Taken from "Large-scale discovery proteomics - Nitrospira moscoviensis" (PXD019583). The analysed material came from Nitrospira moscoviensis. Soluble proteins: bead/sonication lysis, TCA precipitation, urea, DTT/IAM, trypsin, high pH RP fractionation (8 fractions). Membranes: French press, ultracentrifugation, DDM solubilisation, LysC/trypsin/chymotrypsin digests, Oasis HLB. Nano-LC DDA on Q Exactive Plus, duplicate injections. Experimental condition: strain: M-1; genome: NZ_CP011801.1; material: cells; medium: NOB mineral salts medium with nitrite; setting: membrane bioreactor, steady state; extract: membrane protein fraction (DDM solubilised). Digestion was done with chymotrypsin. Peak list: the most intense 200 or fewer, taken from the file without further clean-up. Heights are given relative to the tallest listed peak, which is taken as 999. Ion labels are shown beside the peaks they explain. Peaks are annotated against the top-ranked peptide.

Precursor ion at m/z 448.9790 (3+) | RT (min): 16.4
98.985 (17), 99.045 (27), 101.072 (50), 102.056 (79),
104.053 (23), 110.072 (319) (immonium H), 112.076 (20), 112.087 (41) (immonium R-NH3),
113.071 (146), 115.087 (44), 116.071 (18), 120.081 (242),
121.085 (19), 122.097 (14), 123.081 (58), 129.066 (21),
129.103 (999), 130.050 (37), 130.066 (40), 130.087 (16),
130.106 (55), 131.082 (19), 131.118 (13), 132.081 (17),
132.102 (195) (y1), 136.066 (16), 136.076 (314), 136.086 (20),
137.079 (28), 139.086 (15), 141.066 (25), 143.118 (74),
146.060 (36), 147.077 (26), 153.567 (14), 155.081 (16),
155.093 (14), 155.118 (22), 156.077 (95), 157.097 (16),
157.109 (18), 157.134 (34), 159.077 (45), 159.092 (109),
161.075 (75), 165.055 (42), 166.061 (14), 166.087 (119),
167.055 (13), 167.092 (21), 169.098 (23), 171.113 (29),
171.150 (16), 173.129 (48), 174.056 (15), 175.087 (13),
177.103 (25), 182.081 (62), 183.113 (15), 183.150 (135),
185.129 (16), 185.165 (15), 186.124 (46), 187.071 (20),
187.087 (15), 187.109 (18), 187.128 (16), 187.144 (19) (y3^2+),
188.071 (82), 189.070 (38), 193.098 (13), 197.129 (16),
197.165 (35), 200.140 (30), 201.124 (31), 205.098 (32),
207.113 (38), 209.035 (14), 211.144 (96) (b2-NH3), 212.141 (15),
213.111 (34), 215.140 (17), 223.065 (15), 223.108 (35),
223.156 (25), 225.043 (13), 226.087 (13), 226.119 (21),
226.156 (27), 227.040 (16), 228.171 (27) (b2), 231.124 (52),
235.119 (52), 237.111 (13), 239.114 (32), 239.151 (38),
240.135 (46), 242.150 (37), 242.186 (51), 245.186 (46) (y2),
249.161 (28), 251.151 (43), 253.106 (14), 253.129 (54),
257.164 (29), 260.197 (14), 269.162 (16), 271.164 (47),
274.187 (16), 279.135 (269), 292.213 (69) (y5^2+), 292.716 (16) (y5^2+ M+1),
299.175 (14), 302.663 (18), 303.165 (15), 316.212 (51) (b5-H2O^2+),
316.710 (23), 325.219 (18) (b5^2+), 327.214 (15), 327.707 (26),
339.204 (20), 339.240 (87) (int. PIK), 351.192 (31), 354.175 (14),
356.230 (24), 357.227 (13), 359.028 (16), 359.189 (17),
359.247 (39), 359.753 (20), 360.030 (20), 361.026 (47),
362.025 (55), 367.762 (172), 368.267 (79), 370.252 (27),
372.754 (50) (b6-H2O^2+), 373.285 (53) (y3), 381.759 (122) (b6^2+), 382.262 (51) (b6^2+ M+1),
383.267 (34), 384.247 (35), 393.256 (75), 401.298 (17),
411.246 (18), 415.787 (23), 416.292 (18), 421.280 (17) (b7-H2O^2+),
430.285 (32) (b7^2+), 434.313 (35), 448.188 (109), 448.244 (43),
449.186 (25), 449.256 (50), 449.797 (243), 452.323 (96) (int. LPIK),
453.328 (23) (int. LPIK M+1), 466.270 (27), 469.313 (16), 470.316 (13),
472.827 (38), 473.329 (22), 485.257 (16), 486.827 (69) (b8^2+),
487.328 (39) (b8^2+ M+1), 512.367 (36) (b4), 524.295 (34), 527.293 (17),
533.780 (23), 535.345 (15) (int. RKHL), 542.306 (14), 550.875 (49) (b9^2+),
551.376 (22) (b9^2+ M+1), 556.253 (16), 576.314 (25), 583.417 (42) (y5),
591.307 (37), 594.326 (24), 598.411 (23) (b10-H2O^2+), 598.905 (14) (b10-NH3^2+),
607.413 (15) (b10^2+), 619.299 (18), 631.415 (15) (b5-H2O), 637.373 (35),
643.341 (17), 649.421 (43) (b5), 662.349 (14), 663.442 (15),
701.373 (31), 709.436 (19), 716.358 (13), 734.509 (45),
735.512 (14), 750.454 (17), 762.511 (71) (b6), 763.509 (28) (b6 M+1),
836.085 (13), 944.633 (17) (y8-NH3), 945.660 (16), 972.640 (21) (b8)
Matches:
  VKRKHLPIKIL, very strong
Elemental formula: C64H117N19O12 | Calculated monoisotopic mass: 1343.9129 Da | Source protein: Large ribosomal subunit protein uL15 (rplO, A0A0K2G9M5) | Protein's organism: Nitrospira moscoviensis | Observed mass: 1343.915 Da | Residues whose order the peaks leave open: V1-K2, R3-K4